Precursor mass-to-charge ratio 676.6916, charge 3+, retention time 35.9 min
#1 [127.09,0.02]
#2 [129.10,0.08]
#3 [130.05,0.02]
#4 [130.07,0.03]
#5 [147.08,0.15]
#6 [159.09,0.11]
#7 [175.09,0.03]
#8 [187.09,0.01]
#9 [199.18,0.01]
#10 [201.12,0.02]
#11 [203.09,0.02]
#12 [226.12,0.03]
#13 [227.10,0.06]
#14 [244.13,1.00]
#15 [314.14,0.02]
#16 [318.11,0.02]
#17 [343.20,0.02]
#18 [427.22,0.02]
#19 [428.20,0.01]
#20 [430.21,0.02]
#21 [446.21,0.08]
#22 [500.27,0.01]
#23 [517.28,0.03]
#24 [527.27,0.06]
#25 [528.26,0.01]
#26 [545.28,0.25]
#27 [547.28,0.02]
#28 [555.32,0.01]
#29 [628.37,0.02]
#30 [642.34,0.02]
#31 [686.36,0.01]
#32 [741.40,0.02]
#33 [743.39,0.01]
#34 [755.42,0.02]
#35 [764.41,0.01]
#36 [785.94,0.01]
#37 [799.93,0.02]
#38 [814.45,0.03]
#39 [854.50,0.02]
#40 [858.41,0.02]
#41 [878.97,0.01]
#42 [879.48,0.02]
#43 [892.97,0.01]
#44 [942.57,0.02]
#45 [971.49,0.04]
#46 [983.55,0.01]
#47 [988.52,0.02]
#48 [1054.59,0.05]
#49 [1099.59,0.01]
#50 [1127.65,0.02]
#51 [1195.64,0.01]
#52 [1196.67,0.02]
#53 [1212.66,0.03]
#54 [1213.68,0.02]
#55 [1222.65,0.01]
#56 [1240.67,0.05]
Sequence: AMDKVPTDIKSLVEAWPQ [0.99]
Elemental formula: C91H146N22O28S
Calculated mass: 2027.0398 Da
Precursor error: +6.5 ppm
Explained intensity: 77%
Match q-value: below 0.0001
Taxon: Acididesulfobacillus acetoxydans
Observed mass: 2027.053 Da
Residues the ladder does not order: A1-M2, P6-D8, S11-E14
Peak assignments:
- 130.05: y1-NH3
- 147.08: y1
- 159.09: W immonium
- 175.09: a2
- 201.12: int. SL
- 203.09: b2
- 226.12: y2-H2O
- 227.10: y2-NH3
- 244.13: y2
- 314.14: int. PTD
- 318.11: b3
- 343.20: int. DKV
- 427.22: int. PTDI
- 428.20: b4-H2O
- 430.21: y3
- 446.21: b4
- 517.28: a5
- 527.27: b5-H2O
- 545.28: b5
- 555.32: int. PTDIK
- 764.41: b14 2+
- 799.93: b15 2+
- 858.41: b8
- 892.97: b16 2+
- 971.49: b9
- 1099.59: b10

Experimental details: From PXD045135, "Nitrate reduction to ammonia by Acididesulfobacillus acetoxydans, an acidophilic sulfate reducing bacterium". The sample was taken from Acididesulfobacillus acetoxydans. Peptides were generated by digestion with trypsin. Note that the data were acquired on Orbitrap Exploris 480 with HCD fragmentation.